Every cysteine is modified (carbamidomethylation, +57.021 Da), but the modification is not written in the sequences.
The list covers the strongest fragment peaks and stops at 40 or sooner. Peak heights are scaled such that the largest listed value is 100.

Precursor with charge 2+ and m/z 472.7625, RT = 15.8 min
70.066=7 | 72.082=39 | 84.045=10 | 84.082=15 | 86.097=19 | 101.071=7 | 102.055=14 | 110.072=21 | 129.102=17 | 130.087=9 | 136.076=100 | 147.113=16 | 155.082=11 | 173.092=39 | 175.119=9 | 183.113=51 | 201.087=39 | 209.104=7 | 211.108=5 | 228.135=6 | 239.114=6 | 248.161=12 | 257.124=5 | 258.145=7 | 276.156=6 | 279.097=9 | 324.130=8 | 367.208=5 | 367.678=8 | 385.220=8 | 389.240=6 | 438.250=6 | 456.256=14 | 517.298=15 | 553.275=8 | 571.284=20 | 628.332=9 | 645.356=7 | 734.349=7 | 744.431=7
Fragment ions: 147.113: y(1) +K, 276.156: y(2) +E, 389.240: y(3) +L, 517.298: y(5) +GA, 645.356: y(6) +Q, 744.431: y(7) +V, 201.087: b(2) +AE, 129.102: y(1)-H2O, 130.087: y(1)-NH3, 258.145: y(2)-H2O, 628.332: y(6)-NH3, 173.092: a(2), 257.124: QGA internal, 72.082: imm(V), 84.045: imm(E-H2O), 84.082: imm(K-NH3), 86.097: imm(L/I), 101.071: imm(Q), 102.055: imm(E)
Likeliest peptide: AEVQGALEK
Posterior probability: 0.99
PTMs: none
Theoretical neutral mass: 943.4975 Da
Precursor error: +13.7 ppm
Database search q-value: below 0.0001
Neutral mass: 943.510 Da
Order not shown by the fragments: A1-E2, G5-A6

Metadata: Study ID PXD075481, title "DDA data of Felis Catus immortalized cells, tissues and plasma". organism=Felis catus. Experimental condition: material: brain tissue; health: healthy. enzyme=trypsin. Instrument: Q Exactive HF; fragmentation: HCD.